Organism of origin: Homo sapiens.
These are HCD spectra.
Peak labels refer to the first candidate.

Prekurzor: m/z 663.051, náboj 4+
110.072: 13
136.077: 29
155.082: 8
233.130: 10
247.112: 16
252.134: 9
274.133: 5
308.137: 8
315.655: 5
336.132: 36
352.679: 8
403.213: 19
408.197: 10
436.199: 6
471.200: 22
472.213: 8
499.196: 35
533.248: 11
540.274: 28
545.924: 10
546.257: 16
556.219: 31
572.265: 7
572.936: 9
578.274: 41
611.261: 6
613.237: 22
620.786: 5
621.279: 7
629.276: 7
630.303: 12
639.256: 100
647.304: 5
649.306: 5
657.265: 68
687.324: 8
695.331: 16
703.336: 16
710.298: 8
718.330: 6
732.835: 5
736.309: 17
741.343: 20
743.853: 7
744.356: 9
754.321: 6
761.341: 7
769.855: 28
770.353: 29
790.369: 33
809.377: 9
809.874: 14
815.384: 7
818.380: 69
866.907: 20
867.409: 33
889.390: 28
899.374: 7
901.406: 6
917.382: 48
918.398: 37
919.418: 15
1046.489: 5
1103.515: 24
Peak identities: Imm-H at 110.072; Imm-Y at 136.077; PG internal at 155.082; y2 at 247.112; PPG internal at 252.134; a3 at 308.137; b3 at 336.132; y3 at 403.213; PSGHG internal at 436.199; a4 at 471.200; b4 at 499.196; PGPSGH internal at 533.248; y4 at 540.274; y15³⁺ at 545.924; y15³⁺ M+1 at 546.257; b5 at 556.219; y16³⁺ at 578.274; y10²⁺ at 620.786; a6 at 629.276; b6-H2O at 639.256; y11²⁺ at 649.306; b6 at 657.265; y5 at 703.336; y13-NH3²⁺ at 732.835; b7-H2O at 736.309; y13²⁺ at 741.343; b7 at 754.321; y14-NH3²⁺ at 761.341; y14²⁺ at 769.855; y14²⁺ M+1 at 770.353; y6 at 790.369; y15-H2O²⁺ at 809.377; y15-NH3²⁺ at 809.874; y15²⁺ at 818.380; y16²⁺ at 866.907; y16²⁺ M+1 at 867.409; a8 at 889.390; b8-H2O at 899.374; y7-NH3 at 901.406; b8 at 917.382; y8 at 1046.489; y9 at 1103.515
Top hit: [-17.0265]-QSHYGTPYPPGPSGHGQQSYHRPM
Posterior probability: 99%
Also possible: none found
Modified residues: cyclisation to pyroglutamate on the N-terminus
Monoisotopic mass: 2648.1615 Da
Explained intensity: 81%
From protein: CREB-regulated transcription coactivator 2 (CRTC2, Q53ET0)
Observed mass: 2648.175 Da
Order not fixed by the main ion series: Q1-H3, P12-S13, P23-M24